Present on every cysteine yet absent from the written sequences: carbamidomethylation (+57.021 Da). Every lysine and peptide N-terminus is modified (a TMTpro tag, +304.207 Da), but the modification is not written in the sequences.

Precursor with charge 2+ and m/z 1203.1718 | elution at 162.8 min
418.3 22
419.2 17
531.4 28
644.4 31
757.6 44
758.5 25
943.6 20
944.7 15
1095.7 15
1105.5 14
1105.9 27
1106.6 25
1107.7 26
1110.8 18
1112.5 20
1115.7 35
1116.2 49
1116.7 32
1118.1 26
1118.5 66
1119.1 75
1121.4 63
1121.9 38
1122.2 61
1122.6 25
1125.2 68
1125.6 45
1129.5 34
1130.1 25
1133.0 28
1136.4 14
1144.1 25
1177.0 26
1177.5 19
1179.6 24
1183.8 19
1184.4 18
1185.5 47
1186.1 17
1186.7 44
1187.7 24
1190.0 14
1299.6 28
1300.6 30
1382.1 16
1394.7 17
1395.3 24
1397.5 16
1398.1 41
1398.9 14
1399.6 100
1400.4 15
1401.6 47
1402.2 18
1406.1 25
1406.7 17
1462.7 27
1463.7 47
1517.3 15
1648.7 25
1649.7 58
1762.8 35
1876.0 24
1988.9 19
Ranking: {"LILLWYNPVTEEDVQLR": "90%"}
Elemental formula: C106[13C]7H178N24[15N]2O31
Calculated mass: 2404.3327 Da
Precursor error: -1.5 ppm
Bonds covered: 7 of 16
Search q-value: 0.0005
Protein match: Condensin complex subunit 3 (NCAPG, Q9BPX3)
Precursor neutral mass: 2404.329 Da
Residues the ladder does not order: P8-R17
Matched peaks: 418.3 (b(1)), 531.4 (b(2)), 644.4 (b(3)), 757.6 (b(4)), 758.5 (b(4) isotope), 943.6 (b(5)), 944.7 (b(5) isotope), 1106.6 (b(6)), 1185.5 (y(10)), 1299.6 (y(11)), 1462.7 (y(12)), 1648.7 (y(13))

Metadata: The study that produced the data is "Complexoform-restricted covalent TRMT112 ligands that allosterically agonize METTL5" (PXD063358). The sample is from Homo sapiens. Conditions of this sample: strain: Ramos; material: cells; extract: streptavidin enrichment of probe-labelled proteins (protein-directed ABPP); method: TMT multiplex, MS3, Orbitrap; multiplexed conditions: DMSO or competitors FWG-1A, FWG-1B, FWG-2A, FWG-2B (50 µM, 3 h) followed by alkyne probes FWG-3A, FWG-3B, FWG-4A, FWG-4B (10 µM, 1 h); fraction: 10. The peptides come from proteins digested with trypsin. Spectra were acquired by CID fragmentation. Fragments were measured at unit resolution, so match them within 0.5 m/z.